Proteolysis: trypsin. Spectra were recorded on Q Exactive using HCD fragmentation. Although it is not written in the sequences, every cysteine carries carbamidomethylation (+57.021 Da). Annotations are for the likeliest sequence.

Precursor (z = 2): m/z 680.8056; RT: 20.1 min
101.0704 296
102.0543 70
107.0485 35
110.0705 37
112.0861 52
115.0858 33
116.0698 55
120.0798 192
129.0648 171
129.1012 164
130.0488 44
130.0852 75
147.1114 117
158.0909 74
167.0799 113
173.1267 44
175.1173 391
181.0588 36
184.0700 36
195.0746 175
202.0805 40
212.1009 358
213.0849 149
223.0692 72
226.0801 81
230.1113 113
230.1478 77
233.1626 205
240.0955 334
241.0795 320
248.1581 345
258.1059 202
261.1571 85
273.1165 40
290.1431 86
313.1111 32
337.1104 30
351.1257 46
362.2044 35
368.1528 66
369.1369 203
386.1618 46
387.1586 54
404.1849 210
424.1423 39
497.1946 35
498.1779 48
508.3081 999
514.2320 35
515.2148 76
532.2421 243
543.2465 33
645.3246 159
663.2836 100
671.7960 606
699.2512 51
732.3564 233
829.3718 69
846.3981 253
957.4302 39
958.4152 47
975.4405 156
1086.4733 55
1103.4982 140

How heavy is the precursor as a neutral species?
1359.597 Da, found by subtracting 1.00728 from the m/z and multiplying the difference by 2.

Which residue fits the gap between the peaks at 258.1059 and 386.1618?
A residue mass of 128.0586, that of glutamine (Q), matches the observed gap of 128.0559.

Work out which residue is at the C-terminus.
The residue is arginine (R).

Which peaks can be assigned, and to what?
175.1173: y1 +R; 290.1431: y2 +D; 404.1849: y3 +N; 532.2421: y4 +Q; 645.3246: y5 +L; 732.3564: y6 +S; 846.3981: y7 +N; 975.4405: y8 +E; 1103.4982: y9 +Q; 258.1059: b2 +QE; 386.1618: b3 +Q; 158.0909: y1-NH3; 273.1165: y2-NH3; 387.1586: y3-NH3; 514.2320: y4-H2O; 958.4152: y8-NH3; 1086.4733: y9-NH3; 543.2465: y9-H2O 2+; 240.0955: b2-H2O; 241.0795: b2-NH3; 368.1528: b3-H2O; 369.1369: b3-NH3; 497.1946: b4-H2O; 498.1779: b4-NH3; 699.2512: b6-NH3; 101.0704: a1; 230.1113: a2; 671.7960: p-H2O 2+; 184.0700: int(NS-H2O); 202.0805: int(NS); 102.0543: imm. E; 112.0861: imm. R-NH3

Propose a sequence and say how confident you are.
QEQENSLQNDR, probability 0.99

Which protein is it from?
Myosin heavy chain (Q04009), residues 1778 to 1788 (shared; other genes: 2).

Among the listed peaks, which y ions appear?
y1, y2, y3, y4, y5, y6, y7, y8 and y9.

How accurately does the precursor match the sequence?
Calculated m/z 680.8080 implies an error of -3.6 ppm.